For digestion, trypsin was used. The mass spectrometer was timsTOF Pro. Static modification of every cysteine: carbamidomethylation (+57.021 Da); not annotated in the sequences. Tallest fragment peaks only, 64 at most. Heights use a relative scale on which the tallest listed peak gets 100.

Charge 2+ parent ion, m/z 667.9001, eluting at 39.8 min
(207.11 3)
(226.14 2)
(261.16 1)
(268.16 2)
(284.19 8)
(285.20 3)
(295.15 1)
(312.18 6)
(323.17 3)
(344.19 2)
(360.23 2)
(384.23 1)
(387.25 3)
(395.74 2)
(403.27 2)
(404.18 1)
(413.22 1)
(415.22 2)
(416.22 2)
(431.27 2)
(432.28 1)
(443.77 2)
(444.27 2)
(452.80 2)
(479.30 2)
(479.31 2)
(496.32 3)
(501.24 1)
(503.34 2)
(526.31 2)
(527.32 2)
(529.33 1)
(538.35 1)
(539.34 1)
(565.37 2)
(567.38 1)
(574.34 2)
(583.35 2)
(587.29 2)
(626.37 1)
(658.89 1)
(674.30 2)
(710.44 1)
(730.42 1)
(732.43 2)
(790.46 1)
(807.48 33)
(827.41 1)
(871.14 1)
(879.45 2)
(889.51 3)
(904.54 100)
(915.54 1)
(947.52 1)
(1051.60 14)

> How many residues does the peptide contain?
12 residues.

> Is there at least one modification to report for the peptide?
None.

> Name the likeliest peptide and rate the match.
VAIFPPATLLHR, probability 99%

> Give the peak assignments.
284.19: b3, 295.15: y2-NH3, 312.18: y2, 395.74: y7-NH3^2, 403.27: a4, 413.22: int(FPPA), 431.27: b4, 443.77: y8-H2O^2, 496.32: int(PATLL), 526.31: y9^2, 538.35: y4, 574.34: y10-NH3^2, 658.89: parent-H2O^2, 710.44: y6, 790.46: y7-NH3, 807.48: y7, 904.54: y8, 1051.60: y9

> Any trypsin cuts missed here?
It has none.

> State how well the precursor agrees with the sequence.
The calculated value is m/z 667.9008, and the resulting error is -1.0 ppm.

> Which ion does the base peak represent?
m/z: 904.54 | Ion: y8 | Description: the last 8 residues (PPATLLHR), charge 1+

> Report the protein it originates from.
Triosephosphate isomerase (tpiA, Q9A733), residues 44 to 55.